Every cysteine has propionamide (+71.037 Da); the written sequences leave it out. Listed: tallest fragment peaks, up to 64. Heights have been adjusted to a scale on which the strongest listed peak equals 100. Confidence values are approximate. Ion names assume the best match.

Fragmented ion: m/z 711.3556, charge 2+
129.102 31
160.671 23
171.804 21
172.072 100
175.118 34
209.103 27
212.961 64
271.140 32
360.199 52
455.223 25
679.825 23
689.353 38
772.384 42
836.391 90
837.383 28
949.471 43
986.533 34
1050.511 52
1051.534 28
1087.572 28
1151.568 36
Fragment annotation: y1+ 175.118, y3+ 360.199, y6+ 689.353, y7+ 836.391, y8+ 949.471, y9+ 1050.511, y10+ 1151.568, b2+ 172.072, b3+ 271.140, y10-CH4SO+ 1087.572, b5-H2O+ 455.223
Match: GNVTTIM[Oxidation]ETVGQR 99%
Bond coverage: 8 of 12 | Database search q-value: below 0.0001 | Protein's organism: Bos taurus | Measured neutral mass: 1420.697 Da | Order not fixed by the main ion series: G1-N2, E8-V10, G11-Q12

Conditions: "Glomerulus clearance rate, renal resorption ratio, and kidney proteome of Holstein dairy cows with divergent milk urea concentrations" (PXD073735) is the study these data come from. Organism of origin: Bos taurus. Conditions of this sample: strain: German Holstein; material: kidney cortex and medulla; medium: total mixed ration, 15% crude protein. Protease: trypsin. Mass spectrometer: Q Exactive HF.